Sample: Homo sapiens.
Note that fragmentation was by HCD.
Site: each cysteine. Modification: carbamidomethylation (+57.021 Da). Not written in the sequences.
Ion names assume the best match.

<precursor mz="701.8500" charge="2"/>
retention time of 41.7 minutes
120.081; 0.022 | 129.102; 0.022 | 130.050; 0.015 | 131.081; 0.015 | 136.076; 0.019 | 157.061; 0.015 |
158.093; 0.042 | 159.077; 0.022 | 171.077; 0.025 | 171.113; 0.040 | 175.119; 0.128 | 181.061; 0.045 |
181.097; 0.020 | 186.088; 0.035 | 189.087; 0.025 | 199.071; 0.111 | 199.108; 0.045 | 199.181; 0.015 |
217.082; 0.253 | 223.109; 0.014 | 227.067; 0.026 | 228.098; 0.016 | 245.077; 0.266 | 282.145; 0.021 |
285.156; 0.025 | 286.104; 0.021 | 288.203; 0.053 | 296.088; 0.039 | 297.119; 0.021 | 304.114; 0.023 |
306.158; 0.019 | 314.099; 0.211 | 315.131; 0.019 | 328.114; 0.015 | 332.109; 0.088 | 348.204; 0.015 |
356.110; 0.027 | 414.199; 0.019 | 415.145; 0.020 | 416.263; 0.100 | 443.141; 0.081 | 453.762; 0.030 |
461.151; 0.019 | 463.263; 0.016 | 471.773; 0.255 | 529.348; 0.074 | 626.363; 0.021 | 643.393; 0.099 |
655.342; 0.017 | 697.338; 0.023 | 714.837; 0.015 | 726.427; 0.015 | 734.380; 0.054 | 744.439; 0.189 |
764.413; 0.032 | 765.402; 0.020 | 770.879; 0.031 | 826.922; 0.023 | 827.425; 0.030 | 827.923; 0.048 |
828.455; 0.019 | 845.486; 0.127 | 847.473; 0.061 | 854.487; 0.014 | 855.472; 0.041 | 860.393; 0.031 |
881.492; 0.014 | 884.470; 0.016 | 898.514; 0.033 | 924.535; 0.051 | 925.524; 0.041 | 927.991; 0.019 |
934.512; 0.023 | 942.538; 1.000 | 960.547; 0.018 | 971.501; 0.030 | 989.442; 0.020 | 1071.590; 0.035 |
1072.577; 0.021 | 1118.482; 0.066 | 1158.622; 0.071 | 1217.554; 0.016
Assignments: 175.119 [y1 +R], 288.203 [y2 +I], 416.263 [y3 +Q], 529.348 [y4 +I], 643.393 [y5 +N], 744.439 [y6 +T], 845.486 [y7 +T], 942.538 [y8 +P], 471.773 [y8++], 1071.590 [y9 +E], 1158.622 [y10 +S], 245.077 [b2 +DE], 332.109 [b3 +S], 461.151 [b4 +E], 158.093 [y1-NH3], 626.363 [y5-NH3], 726.427 [y6-H2O], 828.455 [y7-NH3], 924.535 [y8-H2O], 463.263 [y8-NH3++], 227.067 [b2-H2O], 314.099 [b3-H2O], 443.141 [b4-H2O], 217.082 [a2], 304.114 [a3], 171.113 [int PT-CO], 181.097 [int PT-H2O], 199.108 [int PT], 414.199 [int PTTN], 655.342 [int PTTNIQ]
Peptide: DESEPTTNIQIR
Probability: 90%
Other contenders: -
Monoisotopic mass: 1401.6736 Da | Precursor error: +8.4 ppm | Explained intensity: 70% | Backbone bonds with an ion: 10 of 11 | Protein: NSFL1 cofactor p47 (NSFL1C, Q9UNZ2) | Location: 290-301 | Species: Homo sapiens | Observed mass: 1401.685 Da | Order not fixed by the main ion series: D1-E2